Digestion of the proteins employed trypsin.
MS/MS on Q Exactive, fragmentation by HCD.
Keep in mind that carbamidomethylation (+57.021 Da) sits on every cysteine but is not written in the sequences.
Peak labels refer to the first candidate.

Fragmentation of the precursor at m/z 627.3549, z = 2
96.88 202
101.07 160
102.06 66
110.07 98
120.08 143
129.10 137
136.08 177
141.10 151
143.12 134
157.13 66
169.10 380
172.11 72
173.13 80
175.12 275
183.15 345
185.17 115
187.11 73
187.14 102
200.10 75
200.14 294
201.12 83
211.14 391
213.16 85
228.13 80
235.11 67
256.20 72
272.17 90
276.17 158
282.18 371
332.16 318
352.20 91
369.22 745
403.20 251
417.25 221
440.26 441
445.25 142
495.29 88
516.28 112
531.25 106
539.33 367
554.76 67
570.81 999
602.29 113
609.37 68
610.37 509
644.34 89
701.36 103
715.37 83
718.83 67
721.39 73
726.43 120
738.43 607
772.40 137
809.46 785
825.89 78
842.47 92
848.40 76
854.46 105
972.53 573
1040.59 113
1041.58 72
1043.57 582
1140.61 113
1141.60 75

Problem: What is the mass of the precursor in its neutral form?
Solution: Mass (neutral) 1252.695 Da, computed as (m/z − 1.00728) × 2.

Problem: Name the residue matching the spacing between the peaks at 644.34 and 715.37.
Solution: Measured gap 71.03 versus residue mass 71.04: a match to alanine (A).

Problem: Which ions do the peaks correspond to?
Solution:
y1 175.12
y2 272.17
y3 369.22
y4 440.26
y5 539.33
y6 610.37
y7 738.43
y8 809.46
y9 972.53
y10 1043.57
y11 1140.61
y11++ 570.81
b2 211.14
b3 282.18
b4 445.25
b5 516.28
b6 644.34
b7 715.37
y3-NH3 352.20
a2 183.15
a4 417.25
PA-CO internal 141.10
PA internal 169.10
AQ-CO internal 172.11
AQ internal 200.10
AY internal 235.11
PAY internal 332.16
PAYA internal 403.20
PAYAQ internal 531.25
PAYAQA internal 602.29
imm(Q) 101.07
imm(Y) 136.08

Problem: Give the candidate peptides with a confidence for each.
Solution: LPAYAQAVAPPR
Confidence: very strong, 99%

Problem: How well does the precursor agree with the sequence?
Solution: Error in ppm: +1.9 (calculated m/z 627.3537).

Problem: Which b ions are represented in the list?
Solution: b2, b3, b4, b5, b6 and b7.